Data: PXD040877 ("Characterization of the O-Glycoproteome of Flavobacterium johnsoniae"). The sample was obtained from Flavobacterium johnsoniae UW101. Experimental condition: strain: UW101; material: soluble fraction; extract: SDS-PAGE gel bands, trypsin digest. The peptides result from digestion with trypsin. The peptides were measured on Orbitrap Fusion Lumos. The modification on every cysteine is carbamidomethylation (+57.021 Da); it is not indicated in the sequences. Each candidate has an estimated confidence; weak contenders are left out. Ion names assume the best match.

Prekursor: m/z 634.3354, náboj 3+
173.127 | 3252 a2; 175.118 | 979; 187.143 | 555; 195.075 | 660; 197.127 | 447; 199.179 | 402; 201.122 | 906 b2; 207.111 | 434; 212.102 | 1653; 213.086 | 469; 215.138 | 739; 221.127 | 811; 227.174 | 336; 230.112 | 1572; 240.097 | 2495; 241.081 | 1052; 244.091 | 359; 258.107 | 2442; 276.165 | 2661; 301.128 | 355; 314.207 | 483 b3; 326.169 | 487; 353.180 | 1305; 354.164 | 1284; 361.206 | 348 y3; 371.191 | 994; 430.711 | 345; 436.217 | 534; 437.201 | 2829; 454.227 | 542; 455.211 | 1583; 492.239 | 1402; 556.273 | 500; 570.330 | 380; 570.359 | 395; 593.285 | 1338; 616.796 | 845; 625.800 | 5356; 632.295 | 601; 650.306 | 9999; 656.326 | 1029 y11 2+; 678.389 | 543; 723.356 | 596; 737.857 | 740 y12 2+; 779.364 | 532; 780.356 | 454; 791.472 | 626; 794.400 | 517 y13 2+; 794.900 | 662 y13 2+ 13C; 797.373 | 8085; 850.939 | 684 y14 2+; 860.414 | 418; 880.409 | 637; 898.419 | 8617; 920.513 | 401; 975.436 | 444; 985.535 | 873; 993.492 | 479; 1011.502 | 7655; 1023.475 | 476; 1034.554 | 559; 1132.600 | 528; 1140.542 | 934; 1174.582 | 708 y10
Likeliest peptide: SIILYHDEAQKEIAE[Methyl]K
Probability: 30%
Alternative assignments: nothing close
Measured neutral mass: 1899.984 Da